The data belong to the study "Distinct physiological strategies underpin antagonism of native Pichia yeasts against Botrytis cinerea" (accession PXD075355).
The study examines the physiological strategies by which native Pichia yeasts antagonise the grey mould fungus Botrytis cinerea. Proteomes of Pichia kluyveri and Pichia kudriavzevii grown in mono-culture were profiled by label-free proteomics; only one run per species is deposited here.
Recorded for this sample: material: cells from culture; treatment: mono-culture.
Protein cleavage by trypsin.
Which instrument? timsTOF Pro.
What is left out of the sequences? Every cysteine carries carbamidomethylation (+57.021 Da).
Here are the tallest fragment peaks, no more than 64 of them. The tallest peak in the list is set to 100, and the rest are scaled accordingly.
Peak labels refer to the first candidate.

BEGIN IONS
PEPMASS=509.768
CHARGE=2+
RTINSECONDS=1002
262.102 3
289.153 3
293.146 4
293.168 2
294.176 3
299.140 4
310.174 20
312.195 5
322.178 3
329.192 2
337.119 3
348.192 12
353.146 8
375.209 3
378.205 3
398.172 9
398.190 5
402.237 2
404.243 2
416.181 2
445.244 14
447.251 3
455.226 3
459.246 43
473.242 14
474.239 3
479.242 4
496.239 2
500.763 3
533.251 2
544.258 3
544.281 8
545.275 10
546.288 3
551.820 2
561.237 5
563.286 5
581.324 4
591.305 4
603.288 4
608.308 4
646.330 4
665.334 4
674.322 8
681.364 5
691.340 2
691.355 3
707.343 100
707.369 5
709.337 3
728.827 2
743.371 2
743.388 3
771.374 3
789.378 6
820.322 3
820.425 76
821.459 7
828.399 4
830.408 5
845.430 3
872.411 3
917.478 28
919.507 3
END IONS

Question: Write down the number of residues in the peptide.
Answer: Number of residues: 8.

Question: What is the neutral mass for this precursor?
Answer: Using (m/z − 1.00728) × 2, the mass is 1017.521 Da.

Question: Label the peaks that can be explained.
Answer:
- 293.15: y2-NH3
- 294.18: b3-H2O
- 310.17: y2
- 312.20: b3
- 348.19: internal-LYA
- 398.17: internal-YAY
- 445.24: internal-PLYA
- 459.25: y7^2
- 473.24: y3
- 500.76: precursor-H2O^2
- 544.28: y4
- 546.29: b5
- 561.24: internal-YAYY
- 608.31: internal-PLYAY
- 691.34: b6-H2O
- 707.34: y5
- 771.37: internal-PLYAYY
- 820.43: y6
- 872.41: b7
- 917.48: y7

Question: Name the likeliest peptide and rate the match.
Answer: TPLYAYYK
Confidence: high, 99%

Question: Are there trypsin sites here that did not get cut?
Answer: No site was missed.

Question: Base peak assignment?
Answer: Ion y5 is the peak at m/z 707.343: the last 5 residues (YAYYK), charge 1+.